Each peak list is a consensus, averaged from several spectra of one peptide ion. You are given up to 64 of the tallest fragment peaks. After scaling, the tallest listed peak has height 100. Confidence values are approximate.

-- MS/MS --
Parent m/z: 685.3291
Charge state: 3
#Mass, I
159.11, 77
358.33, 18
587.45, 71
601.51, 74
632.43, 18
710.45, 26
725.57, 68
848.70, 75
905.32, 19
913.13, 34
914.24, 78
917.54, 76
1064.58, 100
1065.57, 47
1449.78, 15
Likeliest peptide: ASAEFVFTHFNTDNGAGIR, probability 90%
PTMs: none | Formula: C91H132N26O29 | Residues whose order the peaks leave open: A1-S2, F5-V6, F7-T8, N11-D13, N14-R19
Annotated peaks:
* 159.11 = b2
* 587.45 = y6
* 601.51 = y11²⁺
* 632.43 = y17³⁺
* 725.57 = y13²⁺
* 848.70 = y15²⁺
* 913.13 = y16²⁺
* 917.54 = y9
* 1064.58 = y10
* 1065.57 = y10 13C
* 1449.78 = y13

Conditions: The sample was sourced from Zea mays. Fragmentation was carried out by HCD. Expect fragment mass errors of up to 0.5 m/z.